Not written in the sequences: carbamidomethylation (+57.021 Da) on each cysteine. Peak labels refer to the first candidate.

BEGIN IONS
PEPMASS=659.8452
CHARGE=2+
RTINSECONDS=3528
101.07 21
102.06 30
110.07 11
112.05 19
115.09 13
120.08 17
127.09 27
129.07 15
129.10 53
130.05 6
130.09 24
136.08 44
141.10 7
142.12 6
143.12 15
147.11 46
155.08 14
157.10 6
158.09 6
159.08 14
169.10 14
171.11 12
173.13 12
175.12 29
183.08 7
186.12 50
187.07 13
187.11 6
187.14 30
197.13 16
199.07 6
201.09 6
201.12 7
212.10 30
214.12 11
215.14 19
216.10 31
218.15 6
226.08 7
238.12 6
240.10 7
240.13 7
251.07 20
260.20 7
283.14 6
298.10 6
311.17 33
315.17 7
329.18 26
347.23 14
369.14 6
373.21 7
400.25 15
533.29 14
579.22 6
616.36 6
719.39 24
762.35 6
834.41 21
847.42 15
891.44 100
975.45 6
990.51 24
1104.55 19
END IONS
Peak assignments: y1-H2O (129.10), y1-NH3 (130.09), y1 (147.11), a2 (187.14), b2-H2O (197.13), b2 (215.14), y2 (260.20), b3-H2O (311.17), internal-TNV (315.17), b3 (329.18), y3 (347.23), y5 (533.29), y7 (719.39), y8 (834.41), y9 (891.44), y10 (990.51), y11 (1104.55)
What it could be:
1. LTNVGN[Deamidated]SVADSIK (prob. 0.99)
Mods: deamidation on N6
Formula: C55H95N15O22
Calculated mass: 1317.6776 Da
Intensity explained: 43%
Bond coverage: 9 of 12
Neutral mass: 1317.676 Da
Order not fixed by the main ion series: L1-T2, S7-V8, A9-D10

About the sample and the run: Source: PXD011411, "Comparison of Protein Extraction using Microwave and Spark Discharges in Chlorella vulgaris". The sample is from Chlorella vulgaris. Sample conditions: material: whole cells; treatment: spark discharge; extract: pellet; time: directly processed. Digest: trypsin. Mass spectrometer: Q Exactive. Fragmentation method: HCD.